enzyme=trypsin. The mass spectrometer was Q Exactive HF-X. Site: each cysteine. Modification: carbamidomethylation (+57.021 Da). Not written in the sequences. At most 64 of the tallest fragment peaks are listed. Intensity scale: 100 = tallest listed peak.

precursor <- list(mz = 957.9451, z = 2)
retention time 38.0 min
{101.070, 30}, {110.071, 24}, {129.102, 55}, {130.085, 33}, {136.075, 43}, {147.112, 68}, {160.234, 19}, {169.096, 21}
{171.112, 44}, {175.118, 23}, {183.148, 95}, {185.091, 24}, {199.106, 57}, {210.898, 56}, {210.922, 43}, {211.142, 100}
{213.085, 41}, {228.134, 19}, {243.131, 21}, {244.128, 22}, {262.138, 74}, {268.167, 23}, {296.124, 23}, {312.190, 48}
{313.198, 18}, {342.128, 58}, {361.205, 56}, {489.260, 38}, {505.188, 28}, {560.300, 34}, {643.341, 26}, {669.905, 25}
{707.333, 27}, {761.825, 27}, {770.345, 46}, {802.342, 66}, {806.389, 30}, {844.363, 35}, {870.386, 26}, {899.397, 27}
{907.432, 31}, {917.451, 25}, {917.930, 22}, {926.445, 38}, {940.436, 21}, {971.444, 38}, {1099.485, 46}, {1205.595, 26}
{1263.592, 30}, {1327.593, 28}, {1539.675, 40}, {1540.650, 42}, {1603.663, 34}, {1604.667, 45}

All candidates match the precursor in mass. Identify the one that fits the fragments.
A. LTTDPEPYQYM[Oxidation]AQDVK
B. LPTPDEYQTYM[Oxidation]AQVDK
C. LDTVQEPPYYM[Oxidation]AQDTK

Candidate B. Matched b and y ions: 6 for A, 12 for B and 1 for C.

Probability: 99%
Peak labels: imm(Q) (101.070), y1-H2O (129.102), y1-NH3 (130.085), imm(Y) (136.075), y1 (147.112), int. PT-CO (171.112), a2 (183.148), int. PD-CO (185.091), int. PT (199.106), b2 (211.142), int. PD (213.085), int. QV (228.134), y2-H2O (244.128), y2 (262.138), b3 (312.190), int. PDE (342.128), y3 (361.205), y4 (489.260), int. PDEY (505.188), y5 (560.300), y6 (707.333), y13-CH4SO(2+) (770.345), y13(2+) (802.342), y14-NH3(2+) (844.363), y7 (870.386), y8 (971.444), y9 (1099.485), y13-CH4SO (1539.675), y13 (1603.663), y13 M+1 (1604.667)